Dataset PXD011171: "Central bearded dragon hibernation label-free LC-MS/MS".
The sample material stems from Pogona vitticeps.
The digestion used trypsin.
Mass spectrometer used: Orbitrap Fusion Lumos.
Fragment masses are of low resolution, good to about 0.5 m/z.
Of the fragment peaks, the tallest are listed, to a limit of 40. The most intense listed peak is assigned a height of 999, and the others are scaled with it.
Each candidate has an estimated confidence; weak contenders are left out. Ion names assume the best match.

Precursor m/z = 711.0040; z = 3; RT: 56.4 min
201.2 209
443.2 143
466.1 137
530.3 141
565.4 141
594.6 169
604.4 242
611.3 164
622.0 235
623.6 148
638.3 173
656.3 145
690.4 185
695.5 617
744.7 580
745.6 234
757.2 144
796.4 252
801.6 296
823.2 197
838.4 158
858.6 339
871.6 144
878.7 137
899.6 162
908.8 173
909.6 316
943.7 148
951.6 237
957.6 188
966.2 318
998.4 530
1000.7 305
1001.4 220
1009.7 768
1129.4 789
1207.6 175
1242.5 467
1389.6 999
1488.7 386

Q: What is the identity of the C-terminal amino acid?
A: Arginine [R].

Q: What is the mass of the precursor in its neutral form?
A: Using (m/z − 1.00728) × 3, the mass is 2129.990 Da.

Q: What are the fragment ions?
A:
- y3 +MC(cam)R, 466.1
- y6 +SKD, 796.4
- y8 +SD, 998.4
- y9 +M, 1129.4
- y9^2, 565.4
- y10 +I, 1242.5
- y10^2, 622.0
- y11 +F, 1389.6
- y11^2, 695.5
- y12 +V, 1488.7
- y12^2, 744.7
- y13^2 +L, 801.6
- y14^2 +N, 858.6
- y15^2 +T, 908.8
- y16^2 +N, 966.2
- y17^2 +S, 1009.7
- b2 +IS, 201.2
- b5 +NTN, 530.3
- b11^2, 611.3

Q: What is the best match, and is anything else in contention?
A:
1. ISNTNLVFIMSDSKDMC(cam)R (high)

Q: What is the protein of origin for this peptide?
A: Voltage-dependent calcium channel subunit alpha-2/delta-1 isoform X1 (CACNA2D1, A0ABM5GGN8), residues 1009 to 1026.

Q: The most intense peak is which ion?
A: The ion y11 gives the peak at m/z 1389.6; it corresponds to the last 11 residues (FIMSDSKDMCR), charge 1+.